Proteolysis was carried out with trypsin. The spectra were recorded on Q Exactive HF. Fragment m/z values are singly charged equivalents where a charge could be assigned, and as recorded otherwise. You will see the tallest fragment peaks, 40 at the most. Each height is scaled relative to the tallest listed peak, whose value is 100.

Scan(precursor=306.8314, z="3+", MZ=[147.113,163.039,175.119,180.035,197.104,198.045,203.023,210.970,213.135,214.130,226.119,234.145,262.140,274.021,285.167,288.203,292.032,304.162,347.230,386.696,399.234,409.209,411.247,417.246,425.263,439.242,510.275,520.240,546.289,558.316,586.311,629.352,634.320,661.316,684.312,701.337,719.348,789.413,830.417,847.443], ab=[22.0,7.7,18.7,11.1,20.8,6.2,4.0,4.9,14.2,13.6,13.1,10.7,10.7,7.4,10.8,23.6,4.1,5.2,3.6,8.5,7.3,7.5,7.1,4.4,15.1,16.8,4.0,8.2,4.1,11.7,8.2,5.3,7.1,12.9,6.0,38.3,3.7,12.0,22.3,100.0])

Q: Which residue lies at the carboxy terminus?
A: Lysine (K)

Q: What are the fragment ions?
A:
| m/z | ion |
|---|---|
| 147.11 | y1 |
| 262.14 | y2 |
| 409.21 | y3 |
| 634.32 | y5 |
| 847.44 | y7 |
| 285.17 | b3 |
| 510.28 | b5 |
| 520.24 | y4-NH3 |
| 830.42 | y7-NH3 |
| 439.24 | internal GRPQ |

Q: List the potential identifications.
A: AGRPQFDK [0.98]

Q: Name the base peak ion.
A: That peak, m/z 847.443, is y7: the last 7 residues (GRPQFDK), charge 1+.

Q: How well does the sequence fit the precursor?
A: The error is +0.5 ppm relative to the theoretical m/z of 306.8312.

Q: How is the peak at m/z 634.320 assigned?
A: The ion observed at m/z 634.320 is y5. It represents the last 5 residues (PQFDK), charge 1+.